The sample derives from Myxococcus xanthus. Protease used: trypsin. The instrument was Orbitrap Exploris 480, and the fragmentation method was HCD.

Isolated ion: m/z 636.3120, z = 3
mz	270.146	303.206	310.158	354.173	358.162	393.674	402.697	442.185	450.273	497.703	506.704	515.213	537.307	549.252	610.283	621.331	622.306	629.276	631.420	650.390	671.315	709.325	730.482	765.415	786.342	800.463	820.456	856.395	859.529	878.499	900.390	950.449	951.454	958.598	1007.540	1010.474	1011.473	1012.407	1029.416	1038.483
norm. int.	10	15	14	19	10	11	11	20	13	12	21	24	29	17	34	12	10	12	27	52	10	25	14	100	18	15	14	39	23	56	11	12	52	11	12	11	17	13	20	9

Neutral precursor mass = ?
The m/z less the proton mass (1.00728), all multiplied by 3, is 1905.914 Da.

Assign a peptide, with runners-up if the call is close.
HKFEEDNELDLSFGVK
Reliability: confident, 99%
Other possibilities: nothing close

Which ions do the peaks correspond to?
303.206 is y3 | 358.162 is internal-ELD | 393.674 is b6^2 | 442.185 is b7-NH3^2 | 450.273 is y4 | 506.704 is b8-NH3^2 | 515.213 is b8^2 | 537.307 is y5 | 629.276 is b10^2 | 650.390 is y6 | 671.315 is b5 | 765.415 is y7 | 786.342 is b6 | 878.499 is y8 | 900.390 is b7 | 1007.540 is y9 | 1012.407 is b8-NH3 | 1029.416 is b8
Probably co-isolated: TPAPDQPPFVEVGSIVKK, 3+, precursor 637.02. Ions: 270.146 is b3 | 610.283 is b6 | 730.482 is y7 | 859.529 is y8 | 951.454 is b9 | 958.598 is y9